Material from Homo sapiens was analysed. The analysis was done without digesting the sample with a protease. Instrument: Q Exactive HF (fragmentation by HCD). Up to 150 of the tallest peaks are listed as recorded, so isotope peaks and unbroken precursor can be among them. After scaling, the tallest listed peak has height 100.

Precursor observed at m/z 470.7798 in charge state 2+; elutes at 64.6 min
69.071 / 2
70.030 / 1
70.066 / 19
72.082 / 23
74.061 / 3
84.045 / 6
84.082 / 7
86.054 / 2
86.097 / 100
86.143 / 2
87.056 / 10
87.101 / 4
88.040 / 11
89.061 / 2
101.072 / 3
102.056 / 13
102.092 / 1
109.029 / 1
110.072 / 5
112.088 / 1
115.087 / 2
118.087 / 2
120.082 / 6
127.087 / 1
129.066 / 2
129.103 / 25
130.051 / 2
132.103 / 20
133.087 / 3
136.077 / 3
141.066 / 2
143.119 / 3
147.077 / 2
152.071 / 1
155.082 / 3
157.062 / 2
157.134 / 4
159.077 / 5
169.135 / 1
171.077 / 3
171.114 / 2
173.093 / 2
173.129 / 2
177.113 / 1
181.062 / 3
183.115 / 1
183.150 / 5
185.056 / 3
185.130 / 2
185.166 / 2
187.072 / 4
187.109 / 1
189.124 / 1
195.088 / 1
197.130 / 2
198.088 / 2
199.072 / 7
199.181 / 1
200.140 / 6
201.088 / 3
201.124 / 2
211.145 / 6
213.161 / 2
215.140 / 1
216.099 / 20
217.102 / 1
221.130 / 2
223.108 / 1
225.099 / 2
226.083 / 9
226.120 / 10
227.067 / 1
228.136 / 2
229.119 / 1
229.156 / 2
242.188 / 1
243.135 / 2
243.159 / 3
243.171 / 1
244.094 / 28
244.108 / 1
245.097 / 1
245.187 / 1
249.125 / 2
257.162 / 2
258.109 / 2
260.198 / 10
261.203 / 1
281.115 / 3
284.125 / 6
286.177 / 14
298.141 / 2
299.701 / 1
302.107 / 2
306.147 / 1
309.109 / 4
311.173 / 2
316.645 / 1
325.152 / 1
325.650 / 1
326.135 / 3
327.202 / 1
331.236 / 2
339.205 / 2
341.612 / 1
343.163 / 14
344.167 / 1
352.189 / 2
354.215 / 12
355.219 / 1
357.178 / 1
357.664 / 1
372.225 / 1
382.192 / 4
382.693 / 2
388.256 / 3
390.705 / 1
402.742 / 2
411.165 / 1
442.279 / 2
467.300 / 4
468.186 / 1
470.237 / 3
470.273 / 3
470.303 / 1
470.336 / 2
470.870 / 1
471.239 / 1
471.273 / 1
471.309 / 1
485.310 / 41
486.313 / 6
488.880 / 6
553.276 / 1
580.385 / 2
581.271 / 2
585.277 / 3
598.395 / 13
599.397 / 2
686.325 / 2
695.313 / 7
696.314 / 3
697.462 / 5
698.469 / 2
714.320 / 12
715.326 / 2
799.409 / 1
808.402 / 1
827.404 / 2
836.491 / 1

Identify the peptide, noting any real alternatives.
1) NEVLPGAKL | very strong

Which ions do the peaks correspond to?
mz,ion
70.066,immonium P
72.082,immonium V
84.045,immonium E-H2O
84.082,immonium K-NH3
86.097,immonium L/I
87.056,a1+
87.101,immonium L/I M+1
101.072,int. GA-CO
102.056,immonium E
127.087,int. PG-CO
129.066,int. GA
132.103,y1+
155.082,int. PG
183.150,int. LP-CO
185.166,int. VL-CO
200.140,int. AK
201.124,int. EV-CO
211.145,int. LP
213.161,int. VL
216.099,a2+
217.102,a2+ M+1
226.083,b2-H2O+
226.120,int. PGA
227.067,b2-NH3+
229.119,int. EV
242.188,y2-H2O+
243.159,y5++
243.171,y2-NH3+
244.094,b2+
245.097,b2+ M+1
257.162,int. GAK
260.198,y2+
261.203,y2+ M+1
299.701,y6++
325.152,b3-H2O+
326.135,b3-NH3+
331.236,y3+
339.205,int. LPGA
343.163,b3+
344.167,b3+ M+1
354.215,int. PGAK
355.219,int. PGAK M+1
388.256,y4+
485.310,y5+
486.313,y5+ M+1
598.395,y6+
599.397,y6+ M+1
697.462,y7+
698.469,y7+ M+1

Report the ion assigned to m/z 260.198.
m/z 260.198 is assigned as y2+, that is, the last 2 residues (KL), charge 1+.

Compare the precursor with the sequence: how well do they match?
The error is +6.5 ppm, given a calculated m/z of 470.7767.